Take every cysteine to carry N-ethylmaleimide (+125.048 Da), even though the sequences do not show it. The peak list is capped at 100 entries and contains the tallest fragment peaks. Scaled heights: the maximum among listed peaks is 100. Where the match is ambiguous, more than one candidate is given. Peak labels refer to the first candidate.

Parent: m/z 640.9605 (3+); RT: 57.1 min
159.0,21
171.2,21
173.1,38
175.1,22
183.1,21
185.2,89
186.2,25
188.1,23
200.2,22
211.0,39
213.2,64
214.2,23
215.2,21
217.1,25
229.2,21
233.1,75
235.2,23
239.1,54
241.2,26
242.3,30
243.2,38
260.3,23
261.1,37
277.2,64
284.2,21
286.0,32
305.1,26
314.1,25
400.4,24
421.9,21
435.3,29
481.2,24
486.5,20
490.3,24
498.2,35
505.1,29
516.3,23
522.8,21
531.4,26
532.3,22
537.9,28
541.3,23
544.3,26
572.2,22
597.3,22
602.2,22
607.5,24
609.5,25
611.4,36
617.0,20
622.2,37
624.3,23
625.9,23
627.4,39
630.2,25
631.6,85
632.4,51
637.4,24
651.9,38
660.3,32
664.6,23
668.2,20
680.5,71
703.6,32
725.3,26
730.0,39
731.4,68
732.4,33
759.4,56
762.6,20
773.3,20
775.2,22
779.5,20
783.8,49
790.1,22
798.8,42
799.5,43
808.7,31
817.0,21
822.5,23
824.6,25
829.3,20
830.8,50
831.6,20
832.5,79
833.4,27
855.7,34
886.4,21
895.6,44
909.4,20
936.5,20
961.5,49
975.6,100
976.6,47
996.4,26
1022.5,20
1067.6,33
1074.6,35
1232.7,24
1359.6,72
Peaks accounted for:
- 175.1: y_1 +R
- 531.4: y_4 +EVK
- 660.3: y_5 +E
- 731.4: y_6 +A
- 832.5: y_7 +T
- 961.5: y_8 +E
- 1074.6: y_9 +L
- 537.9: y_9^2
- 651.9: y_10^2 +C
- 1359.6: y_11 +G
- 680.5: y_11^2
- 730.0: y_12^2 +V
- 773.3: y_13^2 +S
- 516.3: y_13^3
- 830.8: y_14^2 +D
- 895.6: y_15^2 +E
- 261.1: b_2 +ME
- 631.6: b_11^2
- 544.3: b_5-18
- 829.3: b_7-18
- 233.1: a_2
- 732.4: y_6 iso1
- 833.4: y_7 iso1
Peptide: MEDSVGCLETAEEVKR
Estimated confidence: 99%
Theoretical neutral mass: 1919.8605 Da
Intensity explained: 30%
Cleavages seen: 13 of 15
Protein match: Myosin-9 (MYH9, P35579)

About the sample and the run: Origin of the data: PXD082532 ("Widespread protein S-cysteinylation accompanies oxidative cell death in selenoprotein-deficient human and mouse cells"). Organisms in this study: Homo sapiens and Mus musculus. Conditions of this sample: extract: in-gel tryptic digest. Proteolysis: trypsin. MS instrument: Orbitrap Fusion Lumos | fragmentation: HCD. Fragment m/z values are accurate only to about 0.5.